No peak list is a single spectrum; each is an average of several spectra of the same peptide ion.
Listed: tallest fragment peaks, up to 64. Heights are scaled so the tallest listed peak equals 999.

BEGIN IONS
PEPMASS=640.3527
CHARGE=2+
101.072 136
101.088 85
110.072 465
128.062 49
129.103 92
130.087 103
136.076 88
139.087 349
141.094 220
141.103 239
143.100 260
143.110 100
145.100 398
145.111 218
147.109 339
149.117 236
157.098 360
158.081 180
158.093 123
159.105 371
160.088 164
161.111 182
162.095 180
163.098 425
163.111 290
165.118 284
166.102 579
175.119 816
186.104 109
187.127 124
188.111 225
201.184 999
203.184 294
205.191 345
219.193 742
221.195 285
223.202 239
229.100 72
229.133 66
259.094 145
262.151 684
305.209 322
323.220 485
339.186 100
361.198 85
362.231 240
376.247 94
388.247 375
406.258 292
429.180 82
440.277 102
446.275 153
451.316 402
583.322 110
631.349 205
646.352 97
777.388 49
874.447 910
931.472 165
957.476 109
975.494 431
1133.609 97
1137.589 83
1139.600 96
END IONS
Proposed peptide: [iTRAQ8plex]-TPMAESIAR
Confidence in the match: very high, 99%
Molecular formula: C47[13C]7H94N15[15N]O17S | Theoretical neutral mass: 1278.6909 Da | Explained intensity: 18% | Backbone bonds with an ion: 5 of 8 | Residues the ladder does not order: A4-E5, S6-A8
Ion assignments: y1-NH3 at 158.093; y1 at 175.119; y2-NH3 at 229.133; cleaved tag at 305.209; b1 at 406.258; y4 at 446.275; parent-H2O(2+) at 631.349; y6 at 646.352; y7 at 777.388; y8 at 874.447

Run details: The biological source of the sample is Escherichia coli. Fragmentation | HCD.